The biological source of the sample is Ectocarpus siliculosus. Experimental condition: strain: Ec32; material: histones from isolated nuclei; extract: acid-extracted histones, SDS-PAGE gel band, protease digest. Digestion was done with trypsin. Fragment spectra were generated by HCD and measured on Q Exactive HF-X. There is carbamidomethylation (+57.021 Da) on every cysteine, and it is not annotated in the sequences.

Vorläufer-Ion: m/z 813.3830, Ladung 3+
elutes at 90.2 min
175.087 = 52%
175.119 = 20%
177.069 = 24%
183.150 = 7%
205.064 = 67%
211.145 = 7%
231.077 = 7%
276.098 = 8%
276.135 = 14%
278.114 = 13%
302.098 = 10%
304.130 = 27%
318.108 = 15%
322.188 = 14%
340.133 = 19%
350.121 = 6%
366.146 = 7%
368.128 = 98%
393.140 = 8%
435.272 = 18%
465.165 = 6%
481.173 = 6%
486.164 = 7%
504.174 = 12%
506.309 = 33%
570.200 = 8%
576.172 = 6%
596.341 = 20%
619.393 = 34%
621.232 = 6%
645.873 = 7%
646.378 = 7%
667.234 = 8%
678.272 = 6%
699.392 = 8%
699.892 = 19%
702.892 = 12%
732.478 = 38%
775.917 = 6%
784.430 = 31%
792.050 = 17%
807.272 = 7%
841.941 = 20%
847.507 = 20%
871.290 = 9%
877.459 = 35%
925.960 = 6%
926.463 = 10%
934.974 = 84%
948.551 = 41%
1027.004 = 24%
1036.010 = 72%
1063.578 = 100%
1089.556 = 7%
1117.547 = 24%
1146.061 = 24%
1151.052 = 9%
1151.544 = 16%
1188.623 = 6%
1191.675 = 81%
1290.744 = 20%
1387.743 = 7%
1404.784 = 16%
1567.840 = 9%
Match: M[+15.9949]GYW[+15.9949]DADYNVKDTDILALFR
Confidence: 90%
Lower-ranked matches: none close
PTMs: oxidation on M1 and oxidation on W4; Elemental formula: C110H160N26O35S; Intensity explained: 85%; Bonds covered: 19 of 19; Taxon: Ectocarpus siliculosus; Order taken from the database: none
Explained peaks: y1 (175.119) | a2 (177.069) | b2 (205.064) | int(YN) (278.114) | int(DAD) (302.098) | b3-CH4SO (304.130) | int(W[+15.9949]D) (318.108) | y2 (322.188) | a3 (340.133) | b3-H2O (350.121) | int(YW[+15.9949]) (366.146) | b3 (368.128) | int(DYN) (393.140) | y3 (435.272) | int(DADY) (465.165) | int(YW[+15.9949]D) (481.173) | int(W[+15.9949]DAD) (504.174) | y4 (506.309) | b4 (570.200) | y10^2 (596.341) | y5 (619.393) | b5-CH4SO (621.232) | y11^2 (645.873) | y11^2 13C (646.378) | y12^2 (702.892) | y6 (732.478) | y13-NH3^2 (775.917) | y13^2 (784.430) | precursor-CH4SO^3 (792.050) | y14^2 (841.941) | y7 (847.507) | b7 (871.290) | y15^2 (877.459) | y16-H2O^2 (925.960) | y16-NH3^2 (926.463) | y16^2 (934.974) | y8 (948.551) | y17-H2O^2 (1027.004) | y17^2 (1036.010) | y9 (1063.578) | y18^2 (1117.547) | y19^2 (1146.061) | y10 (1191.675) | y11 (1290.744) | y12 (1404.784) | y13 (1567.840)